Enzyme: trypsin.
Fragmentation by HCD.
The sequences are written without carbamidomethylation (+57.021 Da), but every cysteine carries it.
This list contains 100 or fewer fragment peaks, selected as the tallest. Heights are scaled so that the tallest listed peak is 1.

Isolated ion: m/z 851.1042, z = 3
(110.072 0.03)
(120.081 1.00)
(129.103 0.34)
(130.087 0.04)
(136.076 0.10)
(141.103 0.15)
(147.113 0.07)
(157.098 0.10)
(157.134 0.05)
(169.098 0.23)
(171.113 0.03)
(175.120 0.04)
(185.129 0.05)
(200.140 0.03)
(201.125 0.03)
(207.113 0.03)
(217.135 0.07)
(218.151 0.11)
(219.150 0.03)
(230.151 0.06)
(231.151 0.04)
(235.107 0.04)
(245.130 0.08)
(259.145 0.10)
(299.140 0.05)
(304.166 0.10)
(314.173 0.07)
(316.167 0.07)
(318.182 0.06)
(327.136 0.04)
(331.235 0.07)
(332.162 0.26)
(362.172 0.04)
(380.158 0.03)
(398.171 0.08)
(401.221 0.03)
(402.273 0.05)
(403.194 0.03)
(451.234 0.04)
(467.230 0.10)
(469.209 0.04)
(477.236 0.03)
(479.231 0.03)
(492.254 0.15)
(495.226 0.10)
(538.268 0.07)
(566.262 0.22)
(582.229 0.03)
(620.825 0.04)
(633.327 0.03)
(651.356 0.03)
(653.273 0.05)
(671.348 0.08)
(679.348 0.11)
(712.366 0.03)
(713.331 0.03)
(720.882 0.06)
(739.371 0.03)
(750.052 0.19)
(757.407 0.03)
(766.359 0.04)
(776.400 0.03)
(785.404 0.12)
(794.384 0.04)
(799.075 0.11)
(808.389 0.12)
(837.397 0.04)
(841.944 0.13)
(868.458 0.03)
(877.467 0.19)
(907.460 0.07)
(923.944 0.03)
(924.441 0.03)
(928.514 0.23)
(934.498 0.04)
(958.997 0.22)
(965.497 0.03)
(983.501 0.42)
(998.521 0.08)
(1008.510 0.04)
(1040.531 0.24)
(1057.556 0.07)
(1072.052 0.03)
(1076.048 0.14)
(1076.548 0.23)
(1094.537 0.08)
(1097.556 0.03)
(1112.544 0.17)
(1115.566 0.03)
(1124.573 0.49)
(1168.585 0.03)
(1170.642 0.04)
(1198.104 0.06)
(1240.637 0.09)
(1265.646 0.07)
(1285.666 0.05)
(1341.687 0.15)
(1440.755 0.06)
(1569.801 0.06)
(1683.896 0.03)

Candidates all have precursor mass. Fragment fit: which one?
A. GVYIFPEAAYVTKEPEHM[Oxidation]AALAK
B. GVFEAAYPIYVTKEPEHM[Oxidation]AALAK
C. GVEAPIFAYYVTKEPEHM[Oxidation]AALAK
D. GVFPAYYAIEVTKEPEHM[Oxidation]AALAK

D
Looking at matched b and y ions, we get 16 for A, 18 for B, 17 for C and 26 for D.

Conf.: 0.99
Peaks accounted for: 110.07 [immonium H] | 120.08 [immonium F] | 129.10 [a2] | 130.09 [y1-NH3] | 136.08 [immonium Y] | 141.10 [internal-PA-CO] | 147.11 [y1] | 157.10 [b2] | 157.13 [internal-AI-CO] | 169.10 [internal-PA] | 185.13 [internal-AI] | 200.14 [y2-H2O] | 201.13 [y2-NH3] | 207.11 [internal-AY-CO] | 217.14 [internal-FP-CO] | 218.15 [y2] | 230.15 [internal-TK] | 235.11 [internal-AY] | 245.13 [internal-FP] | 299.14 [internal-YY-CO] | 304.17 [b3] | 314.17 [internal-AIE] | 316.17 [internal-FPA] | 327.14 [internal-YY] | 331.24 [y3] | 332.16 [internal-PAY] | 398.17 [internal-AYY] | 401.22 [b4] | 402.27 [y4] | 469.21 [internal-AYYA] | 477.24 [internal-YAIE] | 479.23 [internal-FPAY] | 492.25 [y9²⁺] | 495.23 [internal-PAYY] | 566.26 [internal-PAYYA] | 620.83 [y11²⁺] | 653.27 [internal-PEHM[Oxidation]AA] | 671.35 [y12²⁺] | 679.35 [internal-PAYYAI] | 712.37 [y13-NH3²⁺] | 720.88 [y13²⁺] | 750.05 [y20³⁺] | 757.41 [y7] | 776.40 [b14-NH3²⁺] | 785.40 [y14²⁺] | 799.08 [y21³⁺] | 841.94 [y15²⁺] | 868.46 [y16-H2O²⁺] | 877.47 [y16²⁺] | 959.00 [y17²⁺] | 965.50 [y9-H2O] | 983.50 [y9] | 1040.53 [y18²⁺] | 1076.05 [y19²⁺] | 1076.55 [y19²⁺ M+1] | 1094.54 [y10-H2O] | 1112.54 [y10] | 1115.57 [y20-H2O²⁺] | 1124.57 [y20²⁺] | 1198.10 [y21²⁺] | 1240.64 [y11] | 1341.69 [y12] | 1440.76 [y13] | 1569.80 [y14]